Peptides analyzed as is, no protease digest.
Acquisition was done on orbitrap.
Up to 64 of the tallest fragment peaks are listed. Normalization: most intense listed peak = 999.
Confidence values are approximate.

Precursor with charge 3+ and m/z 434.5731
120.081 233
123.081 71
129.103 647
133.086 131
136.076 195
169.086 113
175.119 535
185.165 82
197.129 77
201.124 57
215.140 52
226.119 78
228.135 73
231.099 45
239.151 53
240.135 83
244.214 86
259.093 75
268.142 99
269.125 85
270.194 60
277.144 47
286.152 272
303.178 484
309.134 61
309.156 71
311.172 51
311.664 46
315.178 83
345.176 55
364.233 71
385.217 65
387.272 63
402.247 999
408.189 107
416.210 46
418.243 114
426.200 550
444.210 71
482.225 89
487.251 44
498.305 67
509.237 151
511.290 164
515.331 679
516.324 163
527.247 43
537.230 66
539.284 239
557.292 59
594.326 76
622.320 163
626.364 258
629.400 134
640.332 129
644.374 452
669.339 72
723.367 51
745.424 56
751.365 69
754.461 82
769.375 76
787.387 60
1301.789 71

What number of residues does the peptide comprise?
Residues: 11.

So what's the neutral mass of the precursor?
From (m/z − 1.00728) × 3 we get 1300.697 Da.

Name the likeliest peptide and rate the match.
#1 EAKDLTELVQR: 99%

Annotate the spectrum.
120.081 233 none
123.081 71 none
129.103 647 none
133.086 131 none
136.076 195 none
169.086 113 none
175.119 535 y1
185.165 82 none
197.129 77 int. LT-H2O
201.124 57 none
215.140 52 int. LT
226.119 78 none
228.135 73 int. VQ
231.099 45 int. TE
239.151 53 none
240.135 83 none
244.214 86 none
259.093 75 none
268.142 99 none
269.125 85 none
270.194 60 none
277.144 47 none
286.152 272 y2-NH3
303.178 484 y2
309.134 61 none
309.156 71 none
311.172 51 b3-H2O
311.664 46 none
315.178 83 none
345.176 55 none
364.233 71 none
385.217 65 y3-NH3
387.272 63 none
402.247 999 y3
408.189 107 none
416.210 46 none
418.243 114 none
426.200 550 b4-H2O
444.210 71 b4
482.225 89 none
487.251 44 none
498.305 67 y4-NH3
509.237 151 none
511.290 164 none
515.331 679 y4
516.324 163 none
527.247 43 none
537.230 66 none
539.284 239 b5-H2O
557.292 59 b5
594.326 76 none
622.320 163 none
626.364 258 y5-H2O
629.400 134 none
640.332 129 b6-H2O
644.374 452 y5
669.339 72 none
723.367 51 none
745.424 56 y6
751.365 69 none
754.461 82 none
769.375 76 b7-H2O
787.387 60 b7
1301.789 71 none